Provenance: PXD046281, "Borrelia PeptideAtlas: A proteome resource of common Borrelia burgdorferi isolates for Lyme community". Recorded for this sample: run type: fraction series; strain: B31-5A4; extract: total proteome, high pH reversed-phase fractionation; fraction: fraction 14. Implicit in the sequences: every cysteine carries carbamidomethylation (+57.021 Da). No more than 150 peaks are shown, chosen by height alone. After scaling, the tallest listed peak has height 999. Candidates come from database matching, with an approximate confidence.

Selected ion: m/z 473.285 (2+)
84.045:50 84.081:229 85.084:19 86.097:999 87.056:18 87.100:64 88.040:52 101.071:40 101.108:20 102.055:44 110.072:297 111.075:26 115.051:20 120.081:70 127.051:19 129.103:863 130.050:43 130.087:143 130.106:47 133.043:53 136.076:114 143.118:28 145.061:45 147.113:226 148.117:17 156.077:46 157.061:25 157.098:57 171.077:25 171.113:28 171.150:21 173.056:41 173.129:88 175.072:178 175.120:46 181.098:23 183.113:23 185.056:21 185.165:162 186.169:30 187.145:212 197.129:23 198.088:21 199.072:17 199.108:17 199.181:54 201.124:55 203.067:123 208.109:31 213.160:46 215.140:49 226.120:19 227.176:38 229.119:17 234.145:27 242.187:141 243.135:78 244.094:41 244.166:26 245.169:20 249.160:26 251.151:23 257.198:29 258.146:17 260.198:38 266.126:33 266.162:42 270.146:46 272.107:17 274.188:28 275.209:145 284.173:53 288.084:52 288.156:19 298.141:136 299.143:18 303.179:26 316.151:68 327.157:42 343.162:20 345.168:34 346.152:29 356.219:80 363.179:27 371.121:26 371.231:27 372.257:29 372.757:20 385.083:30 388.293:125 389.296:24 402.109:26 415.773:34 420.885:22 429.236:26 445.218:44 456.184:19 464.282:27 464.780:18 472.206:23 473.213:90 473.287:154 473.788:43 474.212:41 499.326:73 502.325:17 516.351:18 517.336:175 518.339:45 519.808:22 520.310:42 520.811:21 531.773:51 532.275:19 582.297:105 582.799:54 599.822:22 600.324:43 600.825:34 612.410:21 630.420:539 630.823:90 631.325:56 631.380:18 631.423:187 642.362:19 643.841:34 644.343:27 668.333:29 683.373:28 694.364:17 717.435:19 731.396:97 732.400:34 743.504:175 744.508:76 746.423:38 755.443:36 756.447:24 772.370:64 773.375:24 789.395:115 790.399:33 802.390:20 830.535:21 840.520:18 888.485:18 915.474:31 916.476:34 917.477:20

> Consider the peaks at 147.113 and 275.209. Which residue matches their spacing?
Measured gap 128.096 versus residue mass 128.095: a match to lysine (K).

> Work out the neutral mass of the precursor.
Result 944.555 Da; calc: (m/z − 1.00728) × 2.

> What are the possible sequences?
N(deam)SILEIKK
How sure: 0.99
Alternatives: none close

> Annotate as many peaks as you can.
147.113 y1, 275.209 y2, 388.293 y3, 517.336 y4, 630.420 y5, 743.504 y6, 372.257 y6++, 830.535 y7, 415.773 y7++, 203.067 b2, 316.151 b3, 429.236 b4, 129.103 y1-H2O, 130.087 y1-NH3, 257.198 y2-H2O, 499.326 y4-H2O, 612.410 y5-H2O, 185.056 b2-H2O, 298.141 b3-H2O, 88.040 a1, 175.072 a2, 288.156 a3, 464.282 p-H2O++, 473.287 p++, 356.219 ILE internal, 371.231 EIK internal, 84.045 imm(E-H2O), 84.081 imm(K-NH3), 86.097 imm(L/I), 101.108 imm(K), 102.055 imm(E), 85.084 imm(K-NH3) iso1, 87.100 imm(L/I) iso1, 130.106 y1-H2O iso1, 148.117 y1 iso1, 299.143 b3-H2O iso1, 372.757 y6++ iso1, 389.296 y3 iso1, 464.780 p-H2O++ iso1, 473.788 p++ iso1, 518.339 y4 iso1, 744.508 y6 iso1

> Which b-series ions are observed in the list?
b2, b3 and b4.

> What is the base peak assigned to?
m/z 86.097 = imm(L/I); the immonium ion of leucine or isoleucine.

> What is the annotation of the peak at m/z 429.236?
The signal at m/z 429.236 is annotated b4: the first 4 residues (NSIL), charge 1+.